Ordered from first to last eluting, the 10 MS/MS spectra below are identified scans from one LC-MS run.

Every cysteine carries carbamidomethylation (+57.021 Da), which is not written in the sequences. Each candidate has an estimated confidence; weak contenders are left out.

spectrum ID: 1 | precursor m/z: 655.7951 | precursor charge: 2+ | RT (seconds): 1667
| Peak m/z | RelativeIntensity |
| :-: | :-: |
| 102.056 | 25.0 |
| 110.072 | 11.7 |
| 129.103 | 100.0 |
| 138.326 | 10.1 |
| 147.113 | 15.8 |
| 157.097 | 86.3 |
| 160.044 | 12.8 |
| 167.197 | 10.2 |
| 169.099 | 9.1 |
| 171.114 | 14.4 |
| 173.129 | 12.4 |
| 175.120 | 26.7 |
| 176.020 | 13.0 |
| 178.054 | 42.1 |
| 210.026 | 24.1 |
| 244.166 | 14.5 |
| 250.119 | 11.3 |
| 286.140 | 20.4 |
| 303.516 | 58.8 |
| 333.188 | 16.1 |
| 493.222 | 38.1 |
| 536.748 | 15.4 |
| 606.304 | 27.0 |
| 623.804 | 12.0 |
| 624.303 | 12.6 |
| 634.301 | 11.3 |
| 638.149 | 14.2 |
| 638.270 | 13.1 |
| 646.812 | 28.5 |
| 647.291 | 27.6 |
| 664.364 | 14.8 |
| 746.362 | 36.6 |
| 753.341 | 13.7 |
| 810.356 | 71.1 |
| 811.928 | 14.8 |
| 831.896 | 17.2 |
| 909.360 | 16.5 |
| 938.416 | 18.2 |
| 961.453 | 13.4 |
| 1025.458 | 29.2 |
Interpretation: GVESQGM(ox)ICSAR, very strong
Intensity explained: 56%
Ion assignments:
ion	m/z
y1	175.120
y3	333.188
y4	493.222
y5	606.304
y6	753.341
y7	810.356
y8	938.416
y9	1025.458
b2	157.097
b3	286.140
y7-CH4SO	746.362
y9-CH4SO	961.453
a2	129.103
prec-NH3^2+	647.291
E immonium	102.056

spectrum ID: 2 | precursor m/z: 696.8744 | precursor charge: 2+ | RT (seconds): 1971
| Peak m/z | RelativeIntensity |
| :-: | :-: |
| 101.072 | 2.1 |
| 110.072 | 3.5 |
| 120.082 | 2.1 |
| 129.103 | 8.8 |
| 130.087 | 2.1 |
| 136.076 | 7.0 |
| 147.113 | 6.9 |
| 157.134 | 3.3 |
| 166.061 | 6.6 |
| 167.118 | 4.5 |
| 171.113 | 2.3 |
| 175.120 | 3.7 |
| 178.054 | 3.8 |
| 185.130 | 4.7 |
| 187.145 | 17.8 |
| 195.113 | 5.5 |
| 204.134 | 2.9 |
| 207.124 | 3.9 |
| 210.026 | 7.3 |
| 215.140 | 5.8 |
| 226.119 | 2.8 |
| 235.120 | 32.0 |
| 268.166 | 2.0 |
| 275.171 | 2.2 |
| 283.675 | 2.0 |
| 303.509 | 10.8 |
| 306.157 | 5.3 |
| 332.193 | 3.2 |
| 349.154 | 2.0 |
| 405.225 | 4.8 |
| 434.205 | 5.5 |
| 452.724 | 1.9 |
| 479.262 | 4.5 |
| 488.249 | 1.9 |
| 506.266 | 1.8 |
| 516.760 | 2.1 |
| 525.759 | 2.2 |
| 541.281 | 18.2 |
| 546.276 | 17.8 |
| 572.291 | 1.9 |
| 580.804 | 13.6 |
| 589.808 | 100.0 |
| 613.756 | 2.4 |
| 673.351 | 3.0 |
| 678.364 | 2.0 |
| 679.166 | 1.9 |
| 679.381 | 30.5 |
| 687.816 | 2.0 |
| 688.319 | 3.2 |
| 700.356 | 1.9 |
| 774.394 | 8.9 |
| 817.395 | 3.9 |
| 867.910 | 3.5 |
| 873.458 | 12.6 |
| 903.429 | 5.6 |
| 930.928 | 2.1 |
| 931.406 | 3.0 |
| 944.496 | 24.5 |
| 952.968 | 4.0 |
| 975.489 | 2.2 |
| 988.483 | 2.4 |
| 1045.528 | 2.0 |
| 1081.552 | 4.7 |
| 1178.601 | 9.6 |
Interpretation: TIPHAVTGHFGAGK, very strong
Intensity explained: 63%
Ion assignments:
ion	m/z
y1	147.113
y2	204.134
y3	275.171
y4	332.193
y5	479.262
y8	774.394
y9	873.458
y10	944.496
y11	1081.552
y11^2+	541.281
y12	1178.601
y12^2+	589.808
b2	215.140
y1-H2O	129.103
y1-NH3	130.087
y12-H2O^2+	580.804
a2	187.145
int AV	171.113
int PH-CO	207.124
int PH	235.120
int PHA	306.157
int PHAV	405.225
H immonium	110.072
F immonium	120.082

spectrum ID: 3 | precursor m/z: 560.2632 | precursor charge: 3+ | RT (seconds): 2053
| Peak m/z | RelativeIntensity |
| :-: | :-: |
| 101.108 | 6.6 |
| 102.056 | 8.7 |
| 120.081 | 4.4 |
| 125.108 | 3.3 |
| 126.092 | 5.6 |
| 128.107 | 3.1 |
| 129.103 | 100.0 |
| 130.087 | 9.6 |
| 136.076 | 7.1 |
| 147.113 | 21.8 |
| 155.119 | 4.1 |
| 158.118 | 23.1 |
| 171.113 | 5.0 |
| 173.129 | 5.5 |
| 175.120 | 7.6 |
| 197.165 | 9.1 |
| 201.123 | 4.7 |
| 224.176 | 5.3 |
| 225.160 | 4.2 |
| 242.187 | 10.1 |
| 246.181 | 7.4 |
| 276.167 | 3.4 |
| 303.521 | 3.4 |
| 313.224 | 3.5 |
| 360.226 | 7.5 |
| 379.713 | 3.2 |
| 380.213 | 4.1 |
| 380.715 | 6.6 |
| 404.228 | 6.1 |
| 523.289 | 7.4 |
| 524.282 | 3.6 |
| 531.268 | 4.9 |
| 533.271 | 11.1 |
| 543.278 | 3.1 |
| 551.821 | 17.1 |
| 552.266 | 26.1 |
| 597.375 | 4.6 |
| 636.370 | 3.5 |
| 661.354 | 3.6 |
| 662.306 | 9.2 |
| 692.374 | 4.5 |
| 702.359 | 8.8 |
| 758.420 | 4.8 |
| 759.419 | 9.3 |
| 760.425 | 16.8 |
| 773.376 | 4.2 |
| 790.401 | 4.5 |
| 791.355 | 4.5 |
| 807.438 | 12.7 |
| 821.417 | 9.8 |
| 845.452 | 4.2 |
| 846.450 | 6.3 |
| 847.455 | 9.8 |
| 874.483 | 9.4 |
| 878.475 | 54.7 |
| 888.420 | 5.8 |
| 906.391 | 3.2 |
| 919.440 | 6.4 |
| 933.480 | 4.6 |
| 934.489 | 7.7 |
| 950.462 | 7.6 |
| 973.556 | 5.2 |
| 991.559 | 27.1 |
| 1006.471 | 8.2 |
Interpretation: VRFPSDADEEEQTR, strong
Intensity explained: 12%
Ion assignments:
ion	m/z
y1	175.120
y2	276.167
y3	404.228
y4	533.271
y5	662.306
y6	791.355
y7	906.391
b6	702.359
b8	888.420
E immonium	102.056
F immonium	120.081

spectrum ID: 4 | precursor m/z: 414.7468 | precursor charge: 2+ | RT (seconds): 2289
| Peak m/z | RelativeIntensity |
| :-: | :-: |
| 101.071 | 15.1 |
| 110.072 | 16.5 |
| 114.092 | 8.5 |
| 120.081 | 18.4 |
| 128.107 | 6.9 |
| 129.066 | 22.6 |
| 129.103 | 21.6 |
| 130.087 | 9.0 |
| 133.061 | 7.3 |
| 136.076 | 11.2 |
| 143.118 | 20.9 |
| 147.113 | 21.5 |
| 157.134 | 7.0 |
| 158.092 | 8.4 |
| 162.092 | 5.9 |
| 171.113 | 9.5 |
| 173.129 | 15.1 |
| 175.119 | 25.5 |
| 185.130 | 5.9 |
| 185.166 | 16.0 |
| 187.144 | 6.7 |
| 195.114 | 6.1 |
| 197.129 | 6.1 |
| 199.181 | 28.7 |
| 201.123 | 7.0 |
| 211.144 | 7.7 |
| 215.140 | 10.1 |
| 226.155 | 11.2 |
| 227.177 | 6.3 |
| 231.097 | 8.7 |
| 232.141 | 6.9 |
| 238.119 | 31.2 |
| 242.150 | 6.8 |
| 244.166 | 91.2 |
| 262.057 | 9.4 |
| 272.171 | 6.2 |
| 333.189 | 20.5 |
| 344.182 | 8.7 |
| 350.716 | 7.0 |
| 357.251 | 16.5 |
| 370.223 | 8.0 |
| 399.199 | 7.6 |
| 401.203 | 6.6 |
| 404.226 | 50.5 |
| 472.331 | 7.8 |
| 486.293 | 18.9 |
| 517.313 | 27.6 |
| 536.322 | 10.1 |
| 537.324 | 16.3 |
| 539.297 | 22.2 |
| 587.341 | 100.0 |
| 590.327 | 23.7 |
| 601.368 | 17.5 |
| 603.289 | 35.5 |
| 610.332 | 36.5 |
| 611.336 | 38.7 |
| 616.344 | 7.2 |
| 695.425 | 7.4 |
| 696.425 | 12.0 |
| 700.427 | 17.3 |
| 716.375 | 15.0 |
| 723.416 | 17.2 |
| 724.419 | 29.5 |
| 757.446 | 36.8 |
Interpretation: AGITELPK, very strong
Intensity explained: 37%
Ion assignments:
ion	m/z
y1	147.113
y2	244.166
y3	357.251
y4	486.293
y5	587.341
y6	700.427
y6^2+	350.716
y7	757.446
b2	129.066
b3	242.150
y1-H2O	129.103
y1-NH3	130.087
y2-H2O	226.155
y7-H2O^2+	370.223
a2	101.071
int ITE	344.182
int GITE	401.203

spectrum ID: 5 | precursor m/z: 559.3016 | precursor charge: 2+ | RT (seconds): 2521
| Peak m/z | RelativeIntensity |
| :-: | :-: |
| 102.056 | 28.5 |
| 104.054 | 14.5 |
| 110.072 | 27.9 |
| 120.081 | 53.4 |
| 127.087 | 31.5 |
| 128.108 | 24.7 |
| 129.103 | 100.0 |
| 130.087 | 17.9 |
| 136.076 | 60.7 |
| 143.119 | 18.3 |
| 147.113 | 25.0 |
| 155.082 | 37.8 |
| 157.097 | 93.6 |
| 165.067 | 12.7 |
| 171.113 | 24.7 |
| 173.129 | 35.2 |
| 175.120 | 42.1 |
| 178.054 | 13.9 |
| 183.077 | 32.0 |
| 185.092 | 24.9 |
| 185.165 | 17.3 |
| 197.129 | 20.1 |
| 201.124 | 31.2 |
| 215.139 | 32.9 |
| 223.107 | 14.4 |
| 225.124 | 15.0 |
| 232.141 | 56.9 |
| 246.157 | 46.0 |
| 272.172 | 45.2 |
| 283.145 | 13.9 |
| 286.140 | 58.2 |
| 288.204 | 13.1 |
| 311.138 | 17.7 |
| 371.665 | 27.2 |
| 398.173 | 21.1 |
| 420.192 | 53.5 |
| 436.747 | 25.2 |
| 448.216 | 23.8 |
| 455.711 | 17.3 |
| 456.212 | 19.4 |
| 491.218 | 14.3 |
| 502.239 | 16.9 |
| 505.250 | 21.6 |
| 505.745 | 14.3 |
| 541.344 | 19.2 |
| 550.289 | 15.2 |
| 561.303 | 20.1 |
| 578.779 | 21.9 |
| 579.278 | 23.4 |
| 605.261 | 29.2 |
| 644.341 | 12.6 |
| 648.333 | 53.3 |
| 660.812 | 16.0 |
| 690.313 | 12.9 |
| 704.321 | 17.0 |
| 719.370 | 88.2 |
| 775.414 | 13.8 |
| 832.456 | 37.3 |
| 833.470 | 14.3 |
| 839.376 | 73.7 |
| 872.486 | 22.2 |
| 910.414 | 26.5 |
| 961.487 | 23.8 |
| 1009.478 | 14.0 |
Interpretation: GVEIASISDAR, strong
Intensity explained: 32%
Ion assignments:
ion	m/z
y1	175.120
y2	246.157
y4	448.216
y5	561.303
y6	648.333
y7	719.370
y8	832.456
b2	157.097
b3	286.140
a2	129.103
prec-H2O^2+	550.289
E immonium	102.056

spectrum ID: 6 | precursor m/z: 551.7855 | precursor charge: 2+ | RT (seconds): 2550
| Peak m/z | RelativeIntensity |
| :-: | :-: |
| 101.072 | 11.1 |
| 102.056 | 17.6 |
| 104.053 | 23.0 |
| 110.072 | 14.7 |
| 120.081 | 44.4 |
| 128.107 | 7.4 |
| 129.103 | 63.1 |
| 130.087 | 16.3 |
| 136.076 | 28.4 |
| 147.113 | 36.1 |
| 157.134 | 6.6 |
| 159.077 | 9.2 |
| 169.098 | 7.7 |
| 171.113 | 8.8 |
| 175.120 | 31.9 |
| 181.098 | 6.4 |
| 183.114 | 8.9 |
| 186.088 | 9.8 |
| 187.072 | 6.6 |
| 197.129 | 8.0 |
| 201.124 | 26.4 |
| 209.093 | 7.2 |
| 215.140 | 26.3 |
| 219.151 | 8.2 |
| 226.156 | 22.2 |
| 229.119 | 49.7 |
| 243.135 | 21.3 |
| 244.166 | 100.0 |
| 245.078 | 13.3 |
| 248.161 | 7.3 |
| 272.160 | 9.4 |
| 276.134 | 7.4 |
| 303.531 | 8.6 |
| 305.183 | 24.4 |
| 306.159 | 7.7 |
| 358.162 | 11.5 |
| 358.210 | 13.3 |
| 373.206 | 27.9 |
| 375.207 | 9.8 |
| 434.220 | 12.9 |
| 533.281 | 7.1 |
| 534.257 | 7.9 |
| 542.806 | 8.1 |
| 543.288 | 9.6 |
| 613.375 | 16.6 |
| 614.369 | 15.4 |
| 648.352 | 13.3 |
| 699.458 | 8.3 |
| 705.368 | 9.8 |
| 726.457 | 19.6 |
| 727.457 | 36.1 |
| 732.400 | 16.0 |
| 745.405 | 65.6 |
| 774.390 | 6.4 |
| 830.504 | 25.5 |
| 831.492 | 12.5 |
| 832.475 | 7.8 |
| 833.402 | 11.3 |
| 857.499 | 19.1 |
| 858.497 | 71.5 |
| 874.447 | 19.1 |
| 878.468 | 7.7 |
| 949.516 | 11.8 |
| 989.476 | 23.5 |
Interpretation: IDEPTLQMR, very strong
Intensity explained: 28%
Ion assignments:
ion	m/z
y1	175.120
y2	306.159
y3	434.220
y5	648.352
y6	745.405
y6^2+	373.206
y7	874.447
y8	989.476
b2	229.119
b3	358.162
a2	201.124
Q immonium	101.072
E immonium	102.056
M immonium	104.053

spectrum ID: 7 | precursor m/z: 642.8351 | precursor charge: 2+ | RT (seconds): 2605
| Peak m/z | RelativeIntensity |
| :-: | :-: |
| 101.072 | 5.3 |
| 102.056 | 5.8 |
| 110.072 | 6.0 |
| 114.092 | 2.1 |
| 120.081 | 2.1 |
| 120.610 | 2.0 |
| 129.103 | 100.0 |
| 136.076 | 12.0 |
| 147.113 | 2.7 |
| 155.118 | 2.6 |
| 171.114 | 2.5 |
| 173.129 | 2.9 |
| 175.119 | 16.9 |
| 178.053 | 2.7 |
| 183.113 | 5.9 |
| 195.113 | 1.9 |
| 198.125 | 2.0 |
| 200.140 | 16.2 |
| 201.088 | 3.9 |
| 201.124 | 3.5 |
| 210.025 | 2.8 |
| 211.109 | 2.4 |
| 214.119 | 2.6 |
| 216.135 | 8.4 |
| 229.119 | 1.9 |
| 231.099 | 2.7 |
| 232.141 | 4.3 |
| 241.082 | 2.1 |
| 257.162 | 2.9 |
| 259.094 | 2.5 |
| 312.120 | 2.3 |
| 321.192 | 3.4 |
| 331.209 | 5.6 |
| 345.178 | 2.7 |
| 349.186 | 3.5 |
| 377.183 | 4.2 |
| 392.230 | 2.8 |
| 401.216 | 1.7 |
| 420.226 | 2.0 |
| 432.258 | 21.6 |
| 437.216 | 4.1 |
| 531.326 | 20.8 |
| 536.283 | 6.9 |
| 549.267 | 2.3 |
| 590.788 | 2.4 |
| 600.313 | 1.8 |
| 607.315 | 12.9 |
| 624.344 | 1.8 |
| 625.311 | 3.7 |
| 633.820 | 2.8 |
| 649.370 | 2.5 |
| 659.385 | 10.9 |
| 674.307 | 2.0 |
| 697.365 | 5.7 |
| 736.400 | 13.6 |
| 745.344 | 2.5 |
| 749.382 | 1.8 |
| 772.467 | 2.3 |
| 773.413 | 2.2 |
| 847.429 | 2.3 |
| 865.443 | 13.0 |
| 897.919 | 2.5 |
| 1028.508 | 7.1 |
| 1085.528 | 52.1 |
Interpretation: AKGYESIVFDR, very strong
Intensity explained: 41%
Ion assignments:
ion	m/z
y1	175.119
y3	437.216
y4	536.283
y5	649.370
y6	736.400
y7	865.443
y8	1028.508
y9	1085.528
y10^2+	607.315
b2	200.140
b3	257.162
b4	420.226
b5	549.267
b7	749.382
y7-H2O	847.429
b2-NH3	183.113
a4	392.230
int KGY	349.186
E immonium	102.056
F immonium	120.081
Y immonium	136.076

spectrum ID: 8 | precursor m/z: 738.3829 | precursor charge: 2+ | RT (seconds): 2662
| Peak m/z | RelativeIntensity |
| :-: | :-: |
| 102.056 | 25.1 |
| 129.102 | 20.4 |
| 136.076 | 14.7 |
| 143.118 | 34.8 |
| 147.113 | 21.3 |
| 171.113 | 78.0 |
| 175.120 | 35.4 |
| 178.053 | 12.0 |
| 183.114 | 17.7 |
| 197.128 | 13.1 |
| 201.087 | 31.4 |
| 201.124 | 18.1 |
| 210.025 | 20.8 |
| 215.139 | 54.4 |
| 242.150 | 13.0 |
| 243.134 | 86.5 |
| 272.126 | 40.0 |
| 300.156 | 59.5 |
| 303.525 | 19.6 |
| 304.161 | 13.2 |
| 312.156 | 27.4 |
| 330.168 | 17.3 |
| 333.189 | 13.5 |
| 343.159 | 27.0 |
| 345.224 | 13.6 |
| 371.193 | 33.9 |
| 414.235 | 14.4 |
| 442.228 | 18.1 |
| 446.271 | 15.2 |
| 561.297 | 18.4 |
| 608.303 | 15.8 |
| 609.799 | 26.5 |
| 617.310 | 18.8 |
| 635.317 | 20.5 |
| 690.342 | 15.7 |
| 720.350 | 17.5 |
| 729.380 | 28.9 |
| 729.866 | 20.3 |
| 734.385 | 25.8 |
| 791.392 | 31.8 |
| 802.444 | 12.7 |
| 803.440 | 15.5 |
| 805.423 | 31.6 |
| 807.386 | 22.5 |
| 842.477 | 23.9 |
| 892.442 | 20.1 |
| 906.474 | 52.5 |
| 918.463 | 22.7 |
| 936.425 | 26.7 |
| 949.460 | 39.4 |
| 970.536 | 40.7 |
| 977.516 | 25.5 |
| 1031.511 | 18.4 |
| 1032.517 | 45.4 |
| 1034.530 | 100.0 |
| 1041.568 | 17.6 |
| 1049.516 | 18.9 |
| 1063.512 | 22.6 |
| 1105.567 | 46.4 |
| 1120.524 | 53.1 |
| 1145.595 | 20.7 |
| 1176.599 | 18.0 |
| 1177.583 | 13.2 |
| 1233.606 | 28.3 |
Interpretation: VAEAAGATAVM(ox)ALER, very strong
Intensity explained: 48%
Ion assignments:
ion	m/z
y1	175.120
y2	304.161
y5	635.317
y6	734.385
y7	805.423
y8	906.474
y9	977.516
y10	1034.530
y11	1105.567
y12	1176.599
b2	171.113
b3	300.156
b4	371.193
b5	442.228
y5-H2O	617.310
y8-CH4SO	842.477
y10-CH4SO	970.536
y11-CH4SO	1041.568
a2	143.118
a5	414.235
prec-H2O^2+	729.380
prec-NH3^2+	729.866
int AEA	272.126
int AEAA	343.159
E immonium	102.056

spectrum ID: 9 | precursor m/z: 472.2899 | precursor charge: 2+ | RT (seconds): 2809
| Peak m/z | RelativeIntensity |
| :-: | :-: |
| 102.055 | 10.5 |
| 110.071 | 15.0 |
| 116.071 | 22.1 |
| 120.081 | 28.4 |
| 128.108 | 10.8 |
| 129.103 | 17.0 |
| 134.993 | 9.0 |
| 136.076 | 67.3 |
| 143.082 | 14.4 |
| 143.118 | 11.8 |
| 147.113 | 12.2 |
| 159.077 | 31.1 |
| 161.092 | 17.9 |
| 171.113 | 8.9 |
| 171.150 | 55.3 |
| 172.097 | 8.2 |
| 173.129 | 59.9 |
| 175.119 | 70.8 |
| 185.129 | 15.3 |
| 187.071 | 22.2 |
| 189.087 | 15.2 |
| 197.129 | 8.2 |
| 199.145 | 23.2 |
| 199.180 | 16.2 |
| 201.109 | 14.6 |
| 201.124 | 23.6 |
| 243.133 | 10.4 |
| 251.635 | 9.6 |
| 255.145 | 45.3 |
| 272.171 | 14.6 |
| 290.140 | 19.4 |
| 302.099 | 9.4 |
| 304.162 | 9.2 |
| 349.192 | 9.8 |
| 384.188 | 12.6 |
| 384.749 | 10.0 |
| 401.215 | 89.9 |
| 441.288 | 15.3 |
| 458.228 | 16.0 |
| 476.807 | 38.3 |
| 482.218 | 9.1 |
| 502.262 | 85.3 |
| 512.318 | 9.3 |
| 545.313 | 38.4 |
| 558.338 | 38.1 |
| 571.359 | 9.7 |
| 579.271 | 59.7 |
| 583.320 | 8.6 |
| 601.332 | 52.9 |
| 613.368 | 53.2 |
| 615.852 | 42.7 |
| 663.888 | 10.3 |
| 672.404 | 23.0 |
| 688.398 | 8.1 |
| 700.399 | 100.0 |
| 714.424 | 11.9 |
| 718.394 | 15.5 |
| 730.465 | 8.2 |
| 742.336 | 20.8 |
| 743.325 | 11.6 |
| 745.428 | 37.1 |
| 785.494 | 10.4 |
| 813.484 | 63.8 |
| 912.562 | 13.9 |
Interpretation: VVSIPVMAK, strong
Intensity explained: 13%
Ion assignments:
ion	m/z
y1	147.113
y3	349.192
y5	545.313
y7	745.428
b2	199.145
y1-H2O	129.103
y2-NH3	201.124
a2	171.150
Probably mixed in: STLRLEIVTPER, 3+, precursor 471.94. Ions: y1 175.119, b2 189.087, y2 304.162, y3 401.215, y4 502.262, b5 571.359, y5 601.332, b6 700.399, b7 813.484

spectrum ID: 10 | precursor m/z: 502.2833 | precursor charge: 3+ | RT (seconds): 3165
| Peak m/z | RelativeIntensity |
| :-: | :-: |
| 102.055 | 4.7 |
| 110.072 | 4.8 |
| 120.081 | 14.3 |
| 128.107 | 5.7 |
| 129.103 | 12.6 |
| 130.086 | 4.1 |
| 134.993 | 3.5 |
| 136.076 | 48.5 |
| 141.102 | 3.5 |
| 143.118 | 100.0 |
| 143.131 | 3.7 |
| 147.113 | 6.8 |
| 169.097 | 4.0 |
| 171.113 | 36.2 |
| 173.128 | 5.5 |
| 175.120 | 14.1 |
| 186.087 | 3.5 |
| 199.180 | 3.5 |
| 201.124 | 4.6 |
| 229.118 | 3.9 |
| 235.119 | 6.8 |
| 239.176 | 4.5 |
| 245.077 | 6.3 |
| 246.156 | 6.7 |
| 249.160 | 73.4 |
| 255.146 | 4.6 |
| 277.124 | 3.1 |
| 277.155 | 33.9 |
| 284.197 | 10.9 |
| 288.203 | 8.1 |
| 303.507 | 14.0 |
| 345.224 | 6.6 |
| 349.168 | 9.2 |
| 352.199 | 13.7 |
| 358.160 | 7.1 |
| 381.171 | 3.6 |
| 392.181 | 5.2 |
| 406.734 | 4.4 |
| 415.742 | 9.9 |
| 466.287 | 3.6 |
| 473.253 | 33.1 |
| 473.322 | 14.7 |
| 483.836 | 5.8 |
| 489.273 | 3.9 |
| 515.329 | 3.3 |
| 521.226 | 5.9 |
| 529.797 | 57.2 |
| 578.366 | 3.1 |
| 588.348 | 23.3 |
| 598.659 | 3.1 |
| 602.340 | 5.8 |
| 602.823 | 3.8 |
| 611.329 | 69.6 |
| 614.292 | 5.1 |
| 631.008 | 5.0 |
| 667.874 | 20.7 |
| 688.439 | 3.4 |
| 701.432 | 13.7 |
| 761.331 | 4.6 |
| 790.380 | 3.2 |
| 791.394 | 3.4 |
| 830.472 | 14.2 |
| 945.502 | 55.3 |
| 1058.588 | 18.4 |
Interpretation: GIIYIDEIDKVAR, very strong
Intensity explained: 78%
Ion assignments:
ion	m/z
y1	175.120
y2	246.156
y3	345.224
y4	473.322
y5	588.348
y6	701.432
y7	830.472
y7^2+	415.742
y8	945.502
y8^2+	473.253
y9	1058.588
y9^2+	529.797
y10^2+	611.329
y11^2+	667.874
b2	171.113
b3	284.197
y7-H2O^2+	406.734
a2	143.118
int ID-CO	201.124
int ID	229.118
int DE	245.077
int IY-CO	249.160
int IY	277.155
int IDE	358.160
int YID	392.181
int YIDE	521.226
E immonium	102.055
Y immonium	136.076

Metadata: The sample is from Cohnella sp. Culture supernatants in LDS buffer, short NuPAGE run, in-gel trypsin digestion; nanoLC C18 110 min gradient on Q Exactive HF-X, positive DDA HCD; MaxQuant LFQ. The sample: strain: 56 VKM B-36720; genome: JAZDQE000000000; material: culture supernatant (secretome); extract: in-gel tryptic digest. The proteins were cleaved with trypsin. Fragment ions were generated by HCD.